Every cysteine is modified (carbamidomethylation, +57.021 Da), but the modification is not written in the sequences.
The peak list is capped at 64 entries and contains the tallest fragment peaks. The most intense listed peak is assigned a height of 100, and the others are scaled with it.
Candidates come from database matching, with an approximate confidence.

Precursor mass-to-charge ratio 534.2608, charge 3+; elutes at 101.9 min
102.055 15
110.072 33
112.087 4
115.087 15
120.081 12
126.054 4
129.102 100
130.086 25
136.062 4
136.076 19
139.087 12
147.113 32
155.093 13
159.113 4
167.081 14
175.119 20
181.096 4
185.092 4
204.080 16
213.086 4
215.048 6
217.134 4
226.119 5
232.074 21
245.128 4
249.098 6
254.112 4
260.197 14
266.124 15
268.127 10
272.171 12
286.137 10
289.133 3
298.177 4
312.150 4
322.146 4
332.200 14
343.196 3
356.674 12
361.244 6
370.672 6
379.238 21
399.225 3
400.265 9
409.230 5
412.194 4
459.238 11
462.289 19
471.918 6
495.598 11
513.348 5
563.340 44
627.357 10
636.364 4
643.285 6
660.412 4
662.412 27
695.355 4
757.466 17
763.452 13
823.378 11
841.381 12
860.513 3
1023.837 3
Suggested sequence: ACKVDS(+79.97)PTVTTTLK
Probability: 99%
PTMs: phosphorylation on S6; Chemical formula: C64H114N17O26PS; Precursor error: +1.7 ppm; Cleavages seen: 10 of 13; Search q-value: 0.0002; Protein match: Kinesin light chain 1 (KLC1, Q07866); Protein's organism: Homo sapiens; Order not shown by the fragments: A1-C2, K3-V4, D5-S6
Peak assignments: y1-H2O 129.102 | y5 563.340 | y1 147.113 | y6 662.412 | y1-NH3 130.086 | b2 232.074 | y4 462.289 | a2 204.080 | y2 260.197 | y7 763.452 | b8-H3PO4 841.381 | b4 459.238 | b7-H3PO4^2 370.672 | y3 361.244 | b6-H3PO4 643.285 | y12-H3PO4^2 636.364 | b6-H3PO4^2 322.146 | int(PTV) 298.177 | int(PTVT) 399.225 | y8 860.513 | int(KVD) 343.196

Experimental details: The sample was prepared from Homo sapiens. Recorded for this sample: health: multiple myeloma; strain: AMO-1; extract: phosphopeptide enrichment (Fe3+-IMAC). Digest: trypsin. Instrument = Q Exactive Plus; fragmentation = HCD.